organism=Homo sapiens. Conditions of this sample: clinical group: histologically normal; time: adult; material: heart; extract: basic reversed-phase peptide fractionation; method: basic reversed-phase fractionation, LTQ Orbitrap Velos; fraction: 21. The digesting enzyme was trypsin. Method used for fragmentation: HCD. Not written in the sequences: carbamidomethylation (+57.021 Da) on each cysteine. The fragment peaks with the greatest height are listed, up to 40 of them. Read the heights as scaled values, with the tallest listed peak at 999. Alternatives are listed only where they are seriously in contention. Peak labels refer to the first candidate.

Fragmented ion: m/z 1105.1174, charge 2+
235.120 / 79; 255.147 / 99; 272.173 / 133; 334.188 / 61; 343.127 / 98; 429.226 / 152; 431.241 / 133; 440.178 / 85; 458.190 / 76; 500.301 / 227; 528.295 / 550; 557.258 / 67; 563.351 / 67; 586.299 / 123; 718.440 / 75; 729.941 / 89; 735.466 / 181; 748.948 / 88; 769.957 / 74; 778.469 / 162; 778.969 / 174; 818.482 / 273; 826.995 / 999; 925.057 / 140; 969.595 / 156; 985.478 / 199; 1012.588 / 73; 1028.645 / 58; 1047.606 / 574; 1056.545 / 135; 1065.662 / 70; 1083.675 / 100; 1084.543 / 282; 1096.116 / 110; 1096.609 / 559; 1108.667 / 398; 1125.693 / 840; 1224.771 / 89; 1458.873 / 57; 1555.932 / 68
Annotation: 272.173 is y2; 735.466 is y6; 1028.645 is y9; 1125.693 is y10; 563.351 is y10^2; 1224.771 is y11; 1458.873 is y13; 729.941 is y13^2; 1555.932 is y14; 778.469 is y14^2; 826.995 is y15^2; 925.057 is y17^2; 1047.606 is y20^2; 458.190 is b5; 557.258 is b6; 985.478 is b10; 1084.543 is b11; 255.147 is y2-NH3; 718.440 is y6-NH3; 1108.667 is y10-NH3; 769.957 is y14-NH3^2; 818.482 is y15-NH3^2; 343.127 is b4-H2O; 440.178 is b5-H2O; 1056.545 is a11; 1096.116 is parent-H2O^2; 1096.609 is parent-NH3^2; 235.120 is internal-PH; 334.188 is internal-PHV; 429.226 is internal-PPPH; 431.241 is internal-PPHV; 528.295 is internal-PPPHV; 778.969 is y14^2 iso1
Ranked matches:
1) DASSPVPPPHVPPPVPPLRPR (99%)
Modifications: none
Formula: C102H161N29O26
Theoretical neutral mass: 2208.2168 Da
Precursor mass error: +1.6 ppm
Cleavages seen: 11 of 20
Source protein: Sorbin and SH3 domain-containing protein 2 (SORBS2, O94875)
Location: 163-183
Organism: Homo sapiens
Residues the ladder does not order: A2-S4, P9-H10, P13-V15, P16-R19, P20-R21